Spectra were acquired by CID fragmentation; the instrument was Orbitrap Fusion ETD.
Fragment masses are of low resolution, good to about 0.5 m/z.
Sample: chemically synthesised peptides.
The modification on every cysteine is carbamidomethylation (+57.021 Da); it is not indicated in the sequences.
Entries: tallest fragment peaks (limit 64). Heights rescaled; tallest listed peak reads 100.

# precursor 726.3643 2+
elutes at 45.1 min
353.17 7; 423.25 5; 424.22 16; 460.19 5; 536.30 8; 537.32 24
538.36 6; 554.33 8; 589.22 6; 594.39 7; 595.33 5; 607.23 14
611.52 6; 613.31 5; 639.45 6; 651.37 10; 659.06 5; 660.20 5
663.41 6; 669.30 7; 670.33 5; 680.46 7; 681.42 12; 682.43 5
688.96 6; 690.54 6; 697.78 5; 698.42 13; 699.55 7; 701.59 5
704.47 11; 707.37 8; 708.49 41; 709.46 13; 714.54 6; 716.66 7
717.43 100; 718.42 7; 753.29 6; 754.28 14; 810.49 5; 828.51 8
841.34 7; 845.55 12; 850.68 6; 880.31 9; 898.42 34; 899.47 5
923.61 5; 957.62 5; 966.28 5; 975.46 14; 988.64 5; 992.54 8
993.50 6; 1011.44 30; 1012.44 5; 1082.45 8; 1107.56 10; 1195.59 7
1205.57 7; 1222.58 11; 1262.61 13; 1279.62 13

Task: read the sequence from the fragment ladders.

Precursor (2+) at m/z 726.3643: neutral mass 1450.714 Da.

The y series is read from the C-terminus and starts from water plus a proton (19.018):
y? 460.19: +441.17 = a gap, left open
y? 607.23: +147.04 = F
y? 754.28: +147.05 = F
y? 841.34: +87.06 = S
y? 898.42: +57.08 = G
y? 1011.44: +113.02 = L/I
y? 1082.45: +71.01 = A
y? 1195.59: +113.14 = L/I
Gap from the last y ion to MH+: 256.13 = maybe K/Q + K/Q

b ions, from the N-terminus, starting at a proton (1.007):
b? 554.33: +553.32 = a gap, left open
b? 611.52: +57.19 = G
b? 698.42: +86.90 = S
b? 845.55: +147.13 = F
b? 992.54: +146.99 = F
b? 1107.56: +115.02 = D
b? 1222.58: +115.02 = D
b? 1279.62: +57.04 = G
Gap between the last b ion and the whole peptide (MH+, less water): 154.09 = possibly G + P (order not shown)

Combined: <256.13>LALGSFFDDG<154.09>. These steps give only the mass of each gap. Any L could be I.

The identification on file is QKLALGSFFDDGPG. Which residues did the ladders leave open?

QK weighs 256.154, for the gap of 256.13.
PG weighs 154.074, for the gap of 154.09.
The peptide's calculated mass is 1450.709 Da.

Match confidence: 99%
Fragment ions: 353.17 b3-NH3 | 423.25 b4-H2O | 424.22 b4-NH3 | 460.19 y5 | 536.30 b5-H2O | 537.32 b5-NH3 | 538.36 b5-NH3 iso1 | 554.33 b5 | 589.22 y6-H2O | 594.39 b6-NH3 | 607.23 y6 | 611.52 b6 | 680.46 b7-H2O | 681.42 b7-NH3 | 682.43 b7-NH3 iso1 | 698.42 b7 | 699.55 b7 iso1 | 717.43 precursor-H2O++ | 754.28 y7 | 828.51 b8-NH3 | 841.34 y8 | 845.55 b8 | 880.31 y9-H2O | 898.42 y9 | 899.47 y9 iso1 | 975.46 b9-NH3 | 992.54 b9 | 1011.44 y10 | 1012.44 y10 iso1 | 1082.45 y11 | 1107.56 b10 | 1195.59 y12 | 1205.57 b11-NH3 | 1222.58 b11 | 1262.61 b12-NH3 | 1279.62 b12